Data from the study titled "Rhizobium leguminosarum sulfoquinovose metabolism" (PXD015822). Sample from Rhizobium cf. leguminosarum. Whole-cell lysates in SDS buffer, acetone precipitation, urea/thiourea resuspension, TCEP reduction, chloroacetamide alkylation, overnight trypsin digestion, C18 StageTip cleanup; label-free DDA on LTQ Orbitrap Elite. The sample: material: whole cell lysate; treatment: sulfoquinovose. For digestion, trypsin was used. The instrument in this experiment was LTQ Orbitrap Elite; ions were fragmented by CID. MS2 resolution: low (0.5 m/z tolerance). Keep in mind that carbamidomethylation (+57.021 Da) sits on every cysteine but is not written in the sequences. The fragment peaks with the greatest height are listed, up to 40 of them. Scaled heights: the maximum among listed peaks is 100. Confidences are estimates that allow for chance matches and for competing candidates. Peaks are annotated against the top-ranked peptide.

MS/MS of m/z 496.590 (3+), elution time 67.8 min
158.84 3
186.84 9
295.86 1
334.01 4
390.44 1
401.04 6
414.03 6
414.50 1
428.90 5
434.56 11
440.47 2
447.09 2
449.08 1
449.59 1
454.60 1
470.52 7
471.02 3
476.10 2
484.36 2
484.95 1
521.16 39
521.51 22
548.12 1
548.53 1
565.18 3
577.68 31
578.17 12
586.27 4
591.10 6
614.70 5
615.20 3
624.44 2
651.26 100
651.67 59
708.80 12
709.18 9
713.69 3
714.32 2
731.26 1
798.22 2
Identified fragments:
- b2, 186.84
- b3, 334.01
- y7 2+, 414.03
- y11 3+, 434.56
- b4, 447.09
- y8 2+, 470.52
- y4-H2O, 476.10
- y9 2+, 521.16
- y10 2+, 577.68
- y5, 591.10
- y11 2+, 651.26
- y12 2+, 708.80
Best candidate: ADFITLHVPMTDK
Confidence: 99%
Close rivals: none found
Modified residues: none
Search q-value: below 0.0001
Measured neutral mass: 1486.748 Da
Stretches of unproven order: H7-V8, P9-K13